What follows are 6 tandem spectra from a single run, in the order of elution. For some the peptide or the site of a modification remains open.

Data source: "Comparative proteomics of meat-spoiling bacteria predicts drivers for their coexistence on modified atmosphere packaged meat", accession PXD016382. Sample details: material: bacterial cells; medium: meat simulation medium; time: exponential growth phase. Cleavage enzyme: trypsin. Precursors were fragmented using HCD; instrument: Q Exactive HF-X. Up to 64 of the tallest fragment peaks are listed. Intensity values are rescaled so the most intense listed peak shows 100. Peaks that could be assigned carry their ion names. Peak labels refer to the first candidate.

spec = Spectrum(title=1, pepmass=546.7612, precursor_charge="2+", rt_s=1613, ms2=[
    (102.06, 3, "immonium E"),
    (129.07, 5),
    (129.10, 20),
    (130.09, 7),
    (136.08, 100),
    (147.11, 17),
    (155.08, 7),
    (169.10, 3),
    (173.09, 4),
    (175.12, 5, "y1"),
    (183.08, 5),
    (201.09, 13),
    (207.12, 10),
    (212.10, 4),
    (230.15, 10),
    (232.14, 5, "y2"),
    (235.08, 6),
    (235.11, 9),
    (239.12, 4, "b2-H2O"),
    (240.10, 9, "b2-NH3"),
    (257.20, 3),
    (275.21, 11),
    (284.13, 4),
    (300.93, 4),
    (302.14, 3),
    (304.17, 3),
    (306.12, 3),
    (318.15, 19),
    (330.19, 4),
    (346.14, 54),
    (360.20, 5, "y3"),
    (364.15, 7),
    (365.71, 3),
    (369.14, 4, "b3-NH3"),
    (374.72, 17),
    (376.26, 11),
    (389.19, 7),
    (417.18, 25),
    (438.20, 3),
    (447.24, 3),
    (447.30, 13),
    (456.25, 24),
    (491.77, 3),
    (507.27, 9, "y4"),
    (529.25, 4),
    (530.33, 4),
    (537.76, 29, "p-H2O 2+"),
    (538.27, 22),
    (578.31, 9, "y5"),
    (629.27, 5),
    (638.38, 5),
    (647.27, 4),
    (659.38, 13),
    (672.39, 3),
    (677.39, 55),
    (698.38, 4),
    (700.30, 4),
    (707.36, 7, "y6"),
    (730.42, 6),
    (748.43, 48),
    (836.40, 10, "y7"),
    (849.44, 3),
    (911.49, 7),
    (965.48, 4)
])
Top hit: QQEEAFQGR
Reliability: 90%
Modified residues: none

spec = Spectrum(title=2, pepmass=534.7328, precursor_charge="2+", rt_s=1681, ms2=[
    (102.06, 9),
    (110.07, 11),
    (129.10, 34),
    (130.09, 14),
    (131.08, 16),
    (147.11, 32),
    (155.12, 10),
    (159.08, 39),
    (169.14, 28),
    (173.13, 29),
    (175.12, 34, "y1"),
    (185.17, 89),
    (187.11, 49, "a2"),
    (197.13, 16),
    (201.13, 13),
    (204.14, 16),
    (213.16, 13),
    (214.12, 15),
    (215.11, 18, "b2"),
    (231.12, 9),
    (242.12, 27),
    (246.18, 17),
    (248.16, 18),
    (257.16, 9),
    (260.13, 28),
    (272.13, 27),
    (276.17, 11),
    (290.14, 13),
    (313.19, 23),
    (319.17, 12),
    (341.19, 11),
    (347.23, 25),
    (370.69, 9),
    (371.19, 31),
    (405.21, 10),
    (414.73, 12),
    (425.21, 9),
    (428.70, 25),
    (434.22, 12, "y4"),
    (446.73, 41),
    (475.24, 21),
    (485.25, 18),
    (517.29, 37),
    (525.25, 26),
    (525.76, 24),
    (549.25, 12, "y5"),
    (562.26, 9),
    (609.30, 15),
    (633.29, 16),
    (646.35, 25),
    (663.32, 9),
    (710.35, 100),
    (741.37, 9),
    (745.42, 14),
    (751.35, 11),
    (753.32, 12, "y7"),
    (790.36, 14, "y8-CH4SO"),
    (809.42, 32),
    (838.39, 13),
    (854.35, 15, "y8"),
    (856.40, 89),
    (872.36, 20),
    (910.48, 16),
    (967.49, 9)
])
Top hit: DVTGM(+15.99)DAGMR
Reliability: 90%
Modified residues: oxidation on M5
Probably co-isolated: TGTVTM(+15.99)DVTK (2+), giving 147.11 -> y1 | 159.08 -> b2 | 248.16 -> y2 | 260.13 -> b3 | 347.23 -> y3 | 609.30 -> y5 | 710.35 -> y6 | 809.42 -> y7 | 967.49 -> y9

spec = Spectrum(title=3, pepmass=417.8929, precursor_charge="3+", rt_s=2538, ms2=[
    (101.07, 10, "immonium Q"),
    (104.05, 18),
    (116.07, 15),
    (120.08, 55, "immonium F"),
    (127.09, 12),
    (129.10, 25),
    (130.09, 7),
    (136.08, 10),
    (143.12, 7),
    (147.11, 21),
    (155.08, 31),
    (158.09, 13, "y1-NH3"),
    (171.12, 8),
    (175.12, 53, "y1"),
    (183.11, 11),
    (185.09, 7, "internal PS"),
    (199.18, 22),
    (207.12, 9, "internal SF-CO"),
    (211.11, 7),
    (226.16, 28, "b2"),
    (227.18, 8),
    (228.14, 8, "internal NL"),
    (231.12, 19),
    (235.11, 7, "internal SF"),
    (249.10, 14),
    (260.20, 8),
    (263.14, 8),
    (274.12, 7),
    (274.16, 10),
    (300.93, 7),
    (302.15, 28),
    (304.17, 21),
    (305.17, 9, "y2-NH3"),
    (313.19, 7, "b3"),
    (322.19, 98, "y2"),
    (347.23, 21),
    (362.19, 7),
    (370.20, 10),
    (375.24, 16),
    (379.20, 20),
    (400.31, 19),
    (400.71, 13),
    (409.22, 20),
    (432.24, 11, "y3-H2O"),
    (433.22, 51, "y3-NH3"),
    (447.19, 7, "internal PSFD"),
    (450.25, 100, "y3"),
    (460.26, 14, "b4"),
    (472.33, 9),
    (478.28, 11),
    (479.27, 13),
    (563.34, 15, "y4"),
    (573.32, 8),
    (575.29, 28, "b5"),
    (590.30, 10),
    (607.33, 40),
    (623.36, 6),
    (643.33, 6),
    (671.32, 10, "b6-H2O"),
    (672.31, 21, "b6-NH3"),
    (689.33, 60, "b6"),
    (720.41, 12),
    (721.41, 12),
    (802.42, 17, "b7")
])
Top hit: KPSFDNLQFR
Reliability: 99%
Modified residues: none

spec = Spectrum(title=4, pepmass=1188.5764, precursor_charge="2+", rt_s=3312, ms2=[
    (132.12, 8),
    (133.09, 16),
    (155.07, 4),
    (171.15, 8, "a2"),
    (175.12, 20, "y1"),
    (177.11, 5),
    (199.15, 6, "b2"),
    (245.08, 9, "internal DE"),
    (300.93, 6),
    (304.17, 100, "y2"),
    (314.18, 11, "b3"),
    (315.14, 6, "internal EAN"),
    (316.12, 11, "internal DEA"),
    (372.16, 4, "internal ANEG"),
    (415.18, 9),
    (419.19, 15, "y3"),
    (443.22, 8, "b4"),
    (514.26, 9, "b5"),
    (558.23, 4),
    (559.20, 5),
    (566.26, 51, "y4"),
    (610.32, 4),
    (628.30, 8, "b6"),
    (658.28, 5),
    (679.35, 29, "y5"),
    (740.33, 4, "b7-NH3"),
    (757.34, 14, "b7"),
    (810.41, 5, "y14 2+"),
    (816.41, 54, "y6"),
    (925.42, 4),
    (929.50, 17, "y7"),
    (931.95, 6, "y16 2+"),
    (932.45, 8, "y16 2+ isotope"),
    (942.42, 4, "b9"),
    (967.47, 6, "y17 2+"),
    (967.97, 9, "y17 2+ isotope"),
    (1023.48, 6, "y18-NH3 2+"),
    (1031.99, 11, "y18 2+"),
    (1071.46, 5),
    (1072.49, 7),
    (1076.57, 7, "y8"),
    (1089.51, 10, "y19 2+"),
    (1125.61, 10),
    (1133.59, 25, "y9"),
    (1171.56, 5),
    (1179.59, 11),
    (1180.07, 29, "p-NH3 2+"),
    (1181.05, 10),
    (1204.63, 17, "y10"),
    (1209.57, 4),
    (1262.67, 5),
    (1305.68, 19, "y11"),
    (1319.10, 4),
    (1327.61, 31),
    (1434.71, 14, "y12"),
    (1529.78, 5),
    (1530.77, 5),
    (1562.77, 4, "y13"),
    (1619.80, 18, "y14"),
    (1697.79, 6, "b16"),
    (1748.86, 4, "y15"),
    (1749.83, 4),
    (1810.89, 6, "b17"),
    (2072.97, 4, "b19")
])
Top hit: VVDEANEGQETAGFIHIFDER
Reliability: 99%
Modified residues: none

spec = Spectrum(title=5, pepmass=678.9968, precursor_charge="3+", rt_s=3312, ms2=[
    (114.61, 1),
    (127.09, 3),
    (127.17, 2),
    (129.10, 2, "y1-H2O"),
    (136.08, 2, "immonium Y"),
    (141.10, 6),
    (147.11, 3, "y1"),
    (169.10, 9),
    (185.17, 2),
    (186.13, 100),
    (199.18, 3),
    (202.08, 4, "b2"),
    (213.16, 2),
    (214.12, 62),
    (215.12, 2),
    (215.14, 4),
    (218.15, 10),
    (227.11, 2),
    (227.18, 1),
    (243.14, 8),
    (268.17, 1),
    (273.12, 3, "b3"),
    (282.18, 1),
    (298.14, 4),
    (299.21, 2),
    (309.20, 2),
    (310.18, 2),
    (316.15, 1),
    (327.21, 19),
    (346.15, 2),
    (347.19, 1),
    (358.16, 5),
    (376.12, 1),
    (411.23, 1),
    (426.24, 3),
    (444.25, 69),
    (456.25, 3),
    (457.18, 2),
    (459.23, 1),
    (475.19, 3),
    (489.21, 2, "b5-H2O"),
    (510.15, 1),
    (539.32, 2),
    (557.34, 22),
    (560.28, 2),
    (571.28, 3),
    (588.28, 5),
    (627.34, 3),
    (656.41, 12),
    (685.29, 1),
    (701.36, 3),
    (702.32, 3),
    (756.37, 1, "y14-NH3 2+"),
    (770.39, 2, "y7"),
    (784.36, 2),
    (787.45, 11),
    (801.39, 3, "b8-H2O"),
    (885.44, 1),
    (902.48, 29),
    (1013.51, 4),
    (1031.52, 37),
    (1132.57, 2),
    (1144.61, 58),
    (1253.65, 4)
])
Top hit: SNAAYQALDM(+15.99)AINDIHSGK
Reliability: 60%

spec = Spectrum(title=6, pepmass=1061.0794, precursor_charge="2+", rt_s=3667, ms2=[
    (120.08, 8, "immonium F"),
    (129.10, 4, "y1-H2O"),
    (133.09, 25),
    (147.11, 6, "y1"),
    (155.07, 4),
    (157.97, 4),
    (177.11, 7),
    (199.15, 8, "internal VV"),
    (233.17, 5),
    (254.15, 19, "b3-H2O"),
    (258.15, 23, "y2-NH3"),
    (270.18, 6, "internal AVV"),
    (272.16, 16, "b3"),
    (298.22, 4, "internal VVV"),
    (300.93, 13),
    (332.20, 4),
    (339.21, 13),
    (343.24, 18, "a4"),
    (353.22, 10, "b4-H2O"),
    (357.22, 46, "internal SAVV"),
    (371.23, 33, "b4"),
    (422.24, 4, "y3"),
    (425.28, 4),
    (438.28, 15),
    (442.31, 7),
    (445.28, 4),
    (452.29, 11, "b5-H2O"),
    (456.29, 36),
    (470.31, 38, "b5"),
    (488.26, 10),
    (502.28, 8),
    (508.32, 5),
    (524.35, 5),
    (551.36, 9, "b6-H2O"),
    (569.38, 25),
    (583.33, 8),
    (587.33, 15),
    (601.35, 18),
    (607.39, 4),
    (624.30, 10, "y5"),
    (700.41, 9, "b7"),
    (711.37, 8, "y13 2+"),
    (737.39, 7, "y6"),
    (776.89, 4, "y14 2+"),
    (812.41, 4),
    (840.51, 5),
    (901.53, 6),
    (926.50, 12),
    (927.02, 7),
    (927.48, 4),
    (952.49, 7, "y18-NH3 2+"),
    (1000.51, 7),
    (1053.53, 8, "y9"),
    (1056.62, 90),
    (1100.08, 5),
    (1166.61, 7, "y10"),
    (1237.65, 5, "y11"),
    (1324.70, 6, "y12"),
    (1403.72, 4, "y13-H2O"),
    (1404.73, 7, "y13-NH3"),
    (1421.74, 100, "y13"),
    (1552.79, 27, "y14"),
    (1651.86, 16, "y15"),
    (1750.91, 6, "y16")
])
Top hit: ISAVVVMPSALTSQLSDFQK
Reliability: 99%
Modified residues: none